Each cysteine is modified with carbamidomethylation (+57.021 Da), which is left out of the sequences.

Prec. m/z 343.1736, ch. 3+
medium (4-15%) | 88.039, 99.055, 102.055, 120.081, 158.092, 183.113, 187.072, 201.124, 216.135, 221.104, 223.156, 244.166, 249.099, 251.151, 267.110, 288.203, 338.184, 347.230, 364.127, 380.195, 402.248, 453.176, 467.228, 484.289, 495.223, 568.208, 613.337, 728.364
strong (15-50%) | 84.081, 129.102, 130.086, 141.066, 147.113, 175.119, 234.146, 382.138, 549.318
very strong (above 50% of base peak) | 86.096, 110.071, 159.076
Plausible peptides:
1. LDADEHLSK, 99%
Modified residues: none
Theoretical neutral mass: 1026.4982 Da
Mass error: +0.8 ppm
Intensity explained: 84%
Bonds covered: 6 of 8
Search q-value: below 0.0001
Neutral mass: 1026.499 Da
Order not shown by the fragments: L1-A3
Labelled peaks: immonium L/I 86.096; immonium H 110.071; internal DA-CO 159.076; immonium K-NH3 84.081; internal DEH 382.138; y_1-H2O 129.102; y_1 147.113; y_1-NH3 130.086; y_2 234.146; internal EH 267.110; internal DA 187.072; internal EH-H2O 249.099; internal HL 251.151; immonium D 88.039; a_2 201.124; y_6 728.364; y_3 347.230; internal DEH-H2O 364.127; internal DEHL 495.223; y_4 484.289; internal HL-CO 223.156; internal EHL 380.195; internal HLS 338.184; y_5 613.337; y_2-H2O 216.135; internal EHLS 467.228; internal ADEH 453.176; immonium E 102.055

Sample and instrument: Sample organism: Toxoplasma gondii ME49. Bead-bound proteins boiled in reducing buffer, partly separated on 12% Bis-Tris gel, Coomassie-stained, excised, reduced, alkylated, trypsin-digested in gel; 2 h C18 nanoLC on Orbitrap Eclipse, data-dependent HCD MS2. Experimental condition: strain: ME49; extract: in-gel tryptic digest. Digestion of the proteins employed trypsin. The peptides were measured on Orbitrap Eclipse.